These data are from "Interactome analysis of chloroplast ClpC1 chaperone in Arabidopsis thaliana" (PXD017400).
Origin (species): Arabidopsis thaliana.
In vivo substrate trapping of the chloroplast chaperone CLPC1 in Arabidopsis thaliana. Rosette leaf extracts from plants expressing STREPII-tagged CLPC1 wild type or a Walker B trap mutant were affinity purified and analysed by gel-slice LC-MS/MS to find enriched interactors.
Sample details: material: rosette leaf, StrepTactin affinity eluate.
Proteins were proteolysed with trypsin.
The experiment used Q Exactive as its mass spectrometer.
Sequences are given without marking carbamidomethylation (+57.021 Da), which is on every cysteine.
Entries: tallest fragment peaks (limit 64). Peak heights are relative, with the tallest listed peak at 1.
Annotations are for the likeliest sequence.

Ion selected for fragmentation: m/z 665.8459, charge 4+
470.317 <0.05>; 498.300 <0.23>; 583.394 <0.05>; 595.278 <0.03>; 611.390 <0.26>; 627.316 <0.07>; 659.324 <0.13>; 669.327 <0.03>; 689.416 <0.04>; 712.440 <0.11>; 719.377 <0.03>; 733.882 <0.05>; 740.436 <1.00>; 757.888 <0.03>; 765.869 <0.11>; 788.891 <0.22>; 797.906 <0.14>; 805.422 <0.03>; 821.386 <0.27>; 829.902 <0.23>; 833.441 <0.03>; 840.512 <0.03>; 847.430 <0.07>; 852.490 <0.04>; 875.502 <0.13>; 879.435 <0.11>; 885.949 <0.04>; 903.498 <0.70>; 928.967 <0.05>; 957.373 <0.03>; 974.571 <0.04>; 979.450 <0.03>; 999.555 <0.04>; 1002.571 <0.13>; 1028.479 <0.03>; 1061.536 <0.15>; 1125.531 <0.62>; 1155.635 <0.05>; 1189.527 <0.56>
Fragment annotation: 669.327 [y5] | 1189.527 [y9] | 595.278 [y9++] | 659.324 [y10++] | 765.869 [y12++] | 829.902 [y13++] | 879.435 [y14++] | 498.300 [b4] | 611.390 [b5] | 740.436 [b6] | 903.498 [b7] | 1002.571 [b8] | 1028.479 [y8-CH4SO] | 627.316 [y10-CH4SO++] | 797.906 [y13-CH4SO++] | 821.386 [y13-NH3++] | 1125.531 [b18-H2O++] | 583.394 [a5] | 712.440 [a6] | 875.502 [a7] | 974.571 [a8]
Putative peptide: RDILLEYVQNVKPEFM[Oxidation]EM[Oxidation]FVK
ID confidence: 90%
PTMs: oxidation on M16 and oxidation on M18
Formula: C121H190N28O35S2
Monoisotopic mass: 2659.3390 Da
Cleavages seen: 9 of 20